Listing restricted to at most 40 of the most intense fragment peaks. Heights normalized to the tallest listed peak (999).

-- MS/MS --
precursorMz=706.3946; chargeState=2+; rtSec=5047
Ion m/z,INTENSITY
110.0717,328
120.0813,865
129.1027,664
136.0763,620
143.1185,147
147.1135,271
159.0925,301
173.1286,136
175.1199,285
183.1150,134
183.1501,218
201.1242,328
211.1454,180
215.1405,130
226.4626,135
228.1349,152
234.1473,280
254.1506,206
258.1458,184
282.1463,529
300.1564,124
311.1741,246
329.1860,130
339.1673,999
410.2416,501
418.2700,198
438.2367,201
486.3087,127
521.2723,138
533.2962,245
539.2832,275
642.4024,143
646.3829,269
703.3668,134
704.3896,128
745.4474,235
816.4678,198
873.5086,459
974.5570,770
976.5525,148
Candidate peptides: {"(-17.03)-QGLGVTGAVLDALSK": "very high, 99%"}
Mods: cyclisation to pyroglutamate on the N-terminus | Elemental formula: C62H106N16O21 | Precursor mass error: +2.0 ppm | Cleavages seen: 10 of 14 | Precursor neutral mass: 1410.775 Da | Order not shown by the fragments: Q1-L3, G7-A8, A12-L13
Explained peaks: y1-H2O = 129.1027; y1 = 147.1135; internal-VT-CO = 173.1286; internal-VT-H2O = 183.1150; internal-VT = 201.1242; internal-GLG = 228.1349; y2 = 234.1473; a3 = 254.1506; internal-GVT = 258.1458; b3 = 282.1463; internal-LDA = 300.1564; a4 = 311.1741; internal-VTGA = 329.1860; b4 = 339.1673; a5 = 410.2416; y4 = 418.2700; b5 = 438.2367; b6-H2O = 521.2723; y5 = 533.2962; b6 = 539.2832; y6 = 646.3829; y7 = 745.4474; y9 = 873.5086; y10 = 974.5570

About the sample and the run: Cleavage enzyme: trypsin. Ion dissociation was performed by HCD.